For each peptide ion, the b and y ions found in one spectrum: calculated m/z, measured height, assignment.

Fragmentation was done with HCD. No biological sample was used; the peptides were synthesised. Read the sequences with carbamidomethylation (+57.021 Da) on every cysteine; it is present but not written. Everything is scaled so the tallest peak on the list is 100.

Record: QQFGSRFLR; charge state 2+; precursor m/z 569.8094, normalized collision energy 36
175.119 = 100 (y1)
435.271 = 27 (y3)
257.124 = 20 (b2)
964.500 = 19 (b8)
505.780 = 18 (y8 2+)
882.494 = 17 (y7)
441.751 = 15 (y7 2+)
288.203 = 14 (y2)
851.416 = 11 (b7)
735.426 = 9 (y6)
704.347 = 8 (b6)
482.754 = 6 (b8 2+)
368.217 = 5 (y6 2+)
404.193 = 3 (b3)
1010.553 = 3 (y8)
678.405 = 1 (y5)
339.706 = 1 (y5 2+)

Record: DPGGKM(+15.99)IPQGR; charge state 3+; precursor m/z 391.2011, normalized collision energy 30
457.252 = 100 (y4)
229.130 = 21 (y4 2+)
360.199 = 16 (y3)
480.258 = 12 (y9 2+)
570.336 = 10 (y5)
455.225 = 9 (b5)
232.140 = 7 (y2)
602.260 = 7 (b6)
213.087 = 6 (b2)
175.119 = 6 (y1)
717.371 = 6 (y6)
423.237 = 4 (y7 2+)
327.130 = 3 (b4)
451.747 = 2 (y8 2+)
528.785 = 2 (y10 2+)
301.634 = 2 (b6 2+)
715.344 = 1 (b7)
270.108 = 1 (b3)

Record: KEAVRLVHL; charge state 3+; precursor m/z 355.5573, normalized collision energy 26
468.785 = 100 (y8 2+)
404.264 = 32 (y7 2+)
467.285 = 27 (b8 2+)
132.102 = 23 (y1)
269.161 = 23 (y2)
398.756 = 11 (b7 2+)
796.504 = 6 (b7)
368.229 = 3 (y3)
736.483 = 3 (y6)
697.436 = 2 (b6)
349.221 = 2 (b6 2+)
481.313 = 2 (y4)
637.414 = 2 (y5)
807.520 = 2 (y7)
368.745 = 1 (y6 2+)
584.352 = 1 (b5)
292.679 = 1 (b5 2+)
319.211 = 1 (y5 2+)
241.160 = 1 (y4 2+)
258.145 = 1 (b2)

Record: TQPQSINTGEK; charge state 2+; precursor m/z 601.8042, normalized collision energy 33
973.495 = 100 (y9)
487.251 = 75 (y9 2+)
230.114 = 41 (b2)
748.384 = 30 (y7)
876.442 = 10 (y8)
548.267 = 10 (y5)
147.113 = 5 (y1)
434.225 = 4 (y4)
661.352 = 4 (y6)

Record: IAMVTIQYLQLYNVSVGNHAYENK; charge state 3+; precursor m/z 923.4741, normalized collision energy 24
1177.592 = 100 (y20 2+)
1070.526 = 58 (y18 2+)
1006.497 = 40 (y17 2+)
1127.069 = 35 (y19 2+)
316.169 = 34 (b3)
185.128 = 29 (b2)
1227.127 = 26 (y21 2+)
1328.165 = 22 (y23 2+)
924.966 = 20 (y16 2+)
747.852 = 19 (y13 2+)
1118.522 = 16 (y10)
629.369 = 16 (b6)
559.765 = 15 (y10 2+)
1494.697 = 13 (y13)

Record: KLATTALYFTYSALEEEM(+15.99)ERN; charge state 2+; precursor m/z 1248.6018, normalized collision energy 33
699.440 = 100 (b7)
313.223 = 95 (b3)
586.356 = 87 (b6)
289.162 = 78 (y2)
242.186 = 48 (b2)
414.271 = 44 (b4)
418.204 = 42 (y3)
515.319 = 41 (b5)
862.503 = 41 (b8)
565.240 = 30 (y4)
694.282 = 27 (y5)
1223.521 = 25 (y10)
823.325 = 23 (y6)
952.368 = 21 (y7)
1065.452 = 18 (y8)
133.061 = 15 (y1)

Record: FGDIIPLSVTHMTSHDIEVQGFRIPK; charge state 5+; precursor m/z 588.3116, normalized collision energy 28
798.086 = 100 (y21 3+)
728.041 = 65 (y19 3+)
320.124 = 54 (b3)
205.097 = 27 (b2)
765.735 = 27 (y20 3+)
433.208 = 23 (b4)
147.113 = 22 (y1)
546.292 = 22 (b5)
845.499 = 20 (y7)
666.007 = 19 (y17 3+)
244.166 = 17 (y2)
717.441 = 17 (y6)
879.454 = 15 (y15 2+)
813.934 = 11 (y14 2+)
632.325 = 11 (y16 3+)
643.345 = 11 (b6)
651.364 = 11 (y11 2+)
699.030 = 10 (y18 3+)
593.851 = 9 (y10 2+)
423.253 = 9 (y7 2+)
1091.557 = 9 (y19 2+)
998.507 = 8 (y17 2+)
472.787 = 7 (y8 2+)
1073.610 = 6 (y9)
835.781 = 6 (y22 3+)
656.342 = 6 (b12 2+)
719.894 = 6 (y12 2+)
944.568 = 5 (y8)
480.265 = 5 (y12 3+)
509.276 = 5 (y13 3+)

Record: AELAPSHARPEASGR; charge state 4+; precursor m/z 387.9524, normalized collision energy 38
534.271 = 100 (y10 2+)
582.797 = 70 (y11 2+)
422.225 = 46 (y8 2+)
490.755 = 44 (y9 2+)
616.305 = 44 (y6)
327.506 = 27 (y9 3+)
618.316 = 24 (y12 2+)
390.210 = 19 (y4)
201.087 = 19 (b2)
175.119 = 16 (y1)
388.867 = 12 (y11 3+)
356.516 = 11 (y10 3+)
519.252 = 6 (y5)
386.707 = 6 (y7 2+)
389.198 = 6 (b8 2+)
319.172 = 5 (y3)
387.200 = 4 (b11 3+)
232.140 = 4 (y2)
308.656 = 4 (y6 2+)
674.858 = 2 (y13 2+)
580.296 = 2 (b11 2+)
258.140 = 1 (y7 3+)
314.171 = 1 (b3)

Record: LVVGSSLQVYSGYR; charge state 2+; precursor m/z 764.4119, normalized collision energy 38
213.160 = 100 (b2)
175.119 = 89 (y1)
1216.596 = 71 (y11)
1315.664 = 69 (y12)
872.426 = 50 (y7)
645.299 = 48 (y5)
744.367 = 46 (y6)
1159.574 = 23 (y10)
1072.542 = 22 (y9)
985.510 = 22 (y8)
482.236 = 21 (y4)
395.204 = 10 (y3)

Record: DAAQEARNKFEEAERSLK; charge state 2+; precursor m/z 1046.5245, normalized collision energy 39
187.071 = 100 (b2)
989.011 = 96 (y17 2+)
258.108 = 72 (b3)
873.414 = 58 (b15 2+)
147.113 = 54 (y1)
789.423 = 47 (y13 2+)
703.410 = 44 (y6)
503.330 = 37 (y4)
832.452 = 36 (y7)
961.495 = 32 (y8)
1108.563 = 29 (y9)
856.391 = 28 (b8)
347.229 = 26 (y3)
1350.701 = 21 (y11)
984.486 = 18 (b9)
515.210 = 17 (b5)
260.197 = 15 (y2)
386.167 = 15 (b4)
632.373 = 13 (y5)

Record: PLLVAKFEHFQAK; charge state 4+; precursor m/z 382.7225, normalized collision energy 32
211.144 = 100 (b2)
324.228 = 85 (b3)
553.293 = 69 (y9 2+)
602.827 = 54 (y10 2+)
493.277 = 52 (y4)
517.775 = 46 (y8 2+)
453.727 = 44 (y7 2+)
906.447 = 40 (y7)
218.150 = 40 (y2)
630.336 = 34 (y5)
147.113 = 31 (y1)
315.672 = 28 (y5 2+)
423.297 = 27 (b4)
346.208 = 24 (y3)
759.378 = 24 (y6)
659.369 = 22 (y11 2+)
439.915 = 11 (y11 3+)
380.193 = 9 (y6 2+)
247.142 = 7 (y4 2+)
1105.579 = 6 (y9)
345.871 = 6 (b9 3+)
494.334 = 5 (b5)
1034.542 = 5 (y8)
477.610 = 5 (y12 3+)
402.221 = 4 (y10 3+)
437.580 = 4 (b11 3+)
449.773 = 3 (b8 2+)
345.519 = 3 (y8 3+)
369.198 = 3 (y9 3+)
302.820 = 2 (y7 3+)
591.837 = 2 (b10 2+)
394.894 = 2 (b10 3+)
461.259 = 1 (b12 3+)

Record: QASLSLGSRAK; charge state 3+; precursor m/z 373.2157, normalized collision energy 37
518.305 = 100 (y5)
718.421 = 24 (y7)
631.389 = 17 (y6)
461.283 = 10 (y4)
316.198 = 5 (y6 2+)
259.656 = 4 (y5 2+)
147.113 = 4 (y1)
218.150 = 4 (y2)
359.714 = 4 (y7 2+)
200.103 = 4 (b2)
374.251 = 2 (y3)
287.135 = 2 (b3)
231.145 = 1 (y4 2+)
486.267 = 1 (b10 2+)
831.505 = 1 (y8)
416.256 = 1 (y8 2+)
487.251 = 1 (b5)
459.772 = 1 (y9 2+)
400.219 = 1 (b4)

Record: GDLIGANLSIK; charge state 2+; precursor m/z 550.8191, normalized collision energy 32
702.414 = 100 (y7)
286.140 = 39 (b3)
815.499 = 26 (y8)
347.229 = 11 (y3)
645.393 = 8 (y6)
574.356 = 6 (y5)
147.113 = 5 (y1)
260.197 = 4 (y2)
173.056 = 3 (b2)
460.313 = 3 (y4)
408.253 = 2 (y8 2+)
399.224 = 2 (b4)
928.583 = 1 (y9)